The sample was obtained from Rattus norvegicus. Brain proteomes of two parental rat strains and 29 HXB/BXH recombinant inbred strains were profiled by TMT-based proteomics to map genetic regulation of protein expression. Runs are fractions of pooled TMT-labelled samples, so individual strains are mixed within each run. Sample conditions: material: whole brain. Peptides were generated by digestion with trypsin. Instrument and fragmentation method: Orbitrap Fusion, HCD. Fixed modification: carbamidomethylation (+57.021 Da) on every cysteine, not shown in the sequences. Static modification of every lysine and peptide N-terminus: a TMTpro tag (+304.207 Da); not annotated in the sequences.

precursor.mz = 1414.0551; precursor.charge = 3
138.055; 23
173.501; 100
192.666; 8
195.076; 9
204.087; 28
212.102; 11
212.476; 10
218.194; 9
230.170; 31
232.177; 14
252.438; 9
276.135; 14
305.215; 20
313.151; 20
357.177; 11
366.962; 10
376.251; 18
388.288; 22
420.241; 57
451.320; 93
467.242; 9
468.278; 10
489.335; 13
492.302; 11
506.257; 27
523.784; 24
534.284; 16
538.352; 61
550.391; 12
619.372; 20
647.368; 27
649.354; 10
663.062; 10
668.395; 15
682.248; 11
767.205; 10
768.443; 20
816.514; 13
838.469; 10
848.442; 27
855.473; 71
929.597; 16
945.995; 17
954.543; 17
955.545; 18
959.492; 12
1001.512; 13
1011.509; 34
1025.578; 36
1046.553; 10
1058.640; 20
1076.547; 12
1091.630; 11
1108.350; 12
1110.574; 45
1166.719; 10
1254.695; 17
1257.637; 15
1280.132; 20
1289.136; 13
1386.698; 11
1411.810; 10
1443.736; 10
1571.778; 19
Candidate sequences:
#1 DNLSNYVFQGQHPLTLNESNPNTVEVAVSTESK, probability 90%
Modified residues: only the fixed ones
Chemical formula: C172[13C]14H293N45[15N]4O63
Monoisotopic mass: 4239.1581 Da
Matched intensity: 50%
Source protein: Glutamate receptor ionotropic, NMDA 2A (Grin2a, Q00959)
Measured neutral mass: 4239.143 Da
Order not shown by the fragments: S4-N5, Q9-L14, T15-V26, T30-E31
Fragment matches: 212.102 internal-NP | 276.135 internal-FQ | 305.215 tag ion | 313.151 internal-PNT | 357.177 internal-LNE | 420.241 b1 | 451.320 y1 | 534.284 b2 | 538.352 y2 | 619.372 a3 | 647.368 b3 | 768.443 y4 | 848.442 b5 | 855.473 y5 | 954.543 y6 | 955.545 y6 iso1 | 959.492 b14^2+ | 1001.512 b15-NH3^2+ | 1011.509 b6 | 1025.578 y7 | 1110.574 b7 | 1257.637 b8 | 1280.132 b20-NH3^2+